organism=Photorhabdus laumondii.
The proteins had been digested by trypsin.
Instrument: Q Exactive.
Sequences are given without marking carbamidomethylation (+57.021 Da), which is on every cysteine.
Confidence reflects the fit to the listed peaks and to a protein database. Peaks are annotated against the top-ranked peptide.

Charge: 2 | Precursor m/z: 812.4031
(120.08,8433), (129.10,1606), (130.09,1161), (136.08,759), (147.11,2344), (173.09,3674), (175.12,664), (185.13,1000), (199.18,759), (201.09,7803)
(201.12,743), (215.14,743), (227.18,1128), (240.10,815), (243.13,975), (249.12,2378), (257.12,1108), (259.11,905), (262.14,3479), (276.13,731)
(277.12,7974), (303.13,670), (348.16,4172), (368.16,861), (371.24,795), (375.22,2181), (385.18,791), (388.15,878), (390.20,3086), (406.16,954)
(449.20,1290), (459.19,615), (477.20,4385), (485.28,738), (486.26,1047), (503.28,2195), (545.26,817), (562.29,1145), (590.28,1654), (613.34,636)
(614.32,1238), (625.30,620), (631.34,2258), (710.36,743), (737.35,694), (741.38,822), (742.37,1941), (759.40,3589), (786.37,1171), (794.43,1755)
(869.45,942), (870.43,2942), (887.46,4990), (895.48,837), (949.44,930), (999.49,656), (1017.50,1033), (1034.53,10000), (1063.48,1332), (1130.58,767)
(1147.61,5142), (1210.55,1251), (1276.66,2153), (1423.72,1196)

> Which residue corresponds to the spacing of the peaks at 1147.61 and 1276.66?
gap=129.05; residue=glutamate (E); residue mass=129.04

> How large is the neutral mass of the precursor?
In daltons, 1622.792, from (m/z − 1.00728) × 2.

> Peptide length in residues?
It has 13 residues.

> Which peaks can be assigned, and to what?
- 120.08: immonium F
- 129.10: y1-H2O
- 130.09: y1-NH3
- 147.11: y1
- 173.09: a2
- 201.09: b2
- 215.14: internal EL-CO
- 243.13: internal EL
- 249.12: internal EF-CO
- 257.12: internal QQ
- 259.11: internal EF-H2O
- 262.14: y2
- 276.13: internal FQ
- 277.12: internal EF
- 348.16: b3
- 375.22: y3
- 385.18: internal QQQ
- 388.15: internal EFE-H2O
- 390.20: internal FEL
- 406.16: internal EFE
- 449.20: a4
- 459.19: b4-H2O
- 477.20: b4
- 486.26: y4-NH3
- 503.28: y4
- 562.29: a5
- 590.28: b5
- 613.34: y5-H2O
- 614.32: y5-NH3
- 631.34: y5
- 737.35: b6
- 741.38: y6-H2O
- 742.37: y6-NH3
- 759.40: y6
- 869.45: y7-H2O
- 870.43: y7-NH3
- 887.46: y7
- 1017.50: y8-NH3
- 1034.53: y8
- 1130.58: y9-NH3
- 1147.61: y9
- 1276.66: y10
- 1423.72: y11

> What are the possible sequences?
AEFELFQQQQLDK
Confidence: confident

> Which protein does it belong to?
Class II histone deacetylase (GPY51_03950, A0A6L9JK33), residues 351 to 363.

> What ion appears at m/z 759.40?
m/z 759.40 = y6; the last 6 residues (QQQLDK), charge 1+.

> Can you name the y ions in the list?
y1, y2, y3, y4, y5, y6, y7, y8, y9, y10 and y11.